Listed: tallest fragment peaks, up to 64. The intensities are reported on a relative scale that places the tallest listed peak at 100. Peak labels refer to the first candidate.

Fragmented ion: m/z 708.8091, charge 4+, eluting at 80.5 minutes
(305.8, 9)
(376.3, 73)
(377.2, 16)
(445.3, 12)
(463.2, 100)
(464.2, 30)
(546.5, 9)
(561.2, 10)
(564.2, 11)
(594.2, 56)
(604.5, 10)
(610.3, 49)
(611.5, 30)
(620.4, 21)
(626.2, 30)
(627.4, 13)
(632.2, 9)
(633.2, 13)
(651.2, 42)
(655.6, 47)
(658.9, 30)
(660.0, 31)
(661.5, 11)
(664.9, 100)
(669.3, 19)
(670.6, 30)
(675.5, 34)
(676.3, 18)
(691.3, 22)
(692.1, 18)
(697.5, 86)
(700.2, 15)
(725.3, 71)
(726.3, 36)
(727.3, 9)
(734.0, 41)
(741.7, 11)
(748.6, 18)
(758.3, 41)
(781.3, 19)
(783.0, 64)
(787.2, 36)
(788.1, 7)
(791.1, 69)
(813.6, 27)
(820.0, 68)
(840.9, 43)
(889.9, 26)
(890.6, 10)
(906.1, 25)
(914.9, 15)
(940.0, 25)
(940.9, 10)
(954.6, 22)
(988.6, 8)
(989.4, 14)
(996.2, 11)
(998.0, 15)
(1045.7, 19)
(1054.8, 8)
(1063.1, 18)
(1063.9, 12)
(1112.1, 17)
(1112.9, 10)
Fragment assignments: {"y1": 376.3, "y2": 463.2, "y3": 610.3, "y3 2+": 305.8, "y4": 725.3, "y11 2+": 748.6, "b11 2+": 783.0, "b13 2+": 889.9, "b14 2+": 954.6, "b15 2+": 998.0, "b17 2+": 1112.1, "y2-H2O": 445.3, "b5-H3PO4": 700.2, "b5-NH3": 781.3, "b17-H3PO4 2+": 1063.1, "y1 isotope": 377.2, "y2 isotope": 464.2, "y4 isotope": 726.3}
Call: [+229.1629]-GQES[+79.9663]SS[+79.9663]DQEQVDVESIDFSK[+229.1629]
ID confidence: low, 40%
Competing matches: [+229.1629]-GQESS[+79.9663]S[+79.9663]DQEQVDVESIDFSK[+229.1629] [very low, 30%]; [+229.1629]-GQES[+79.9663]S[+79.9663]SDQEQVDVESIDFSK[+229.1629] [very low, 20%]
Protein match: Chromosome alignment-maintaining phosphoprotein 1 (CHAMP1, Q96JM3); Position in protein: 648-667; Protein's organism: Homo sapiens; Observed mass: 2831.207 Da

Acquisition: Source organism: Homo sapiens. Peptides were generated by digestion with trypsin. MS instrument: Orbitrap Fusion Lumos | fragmentation: CID. The fragment scans are low resolution (about ±0.5 m/z).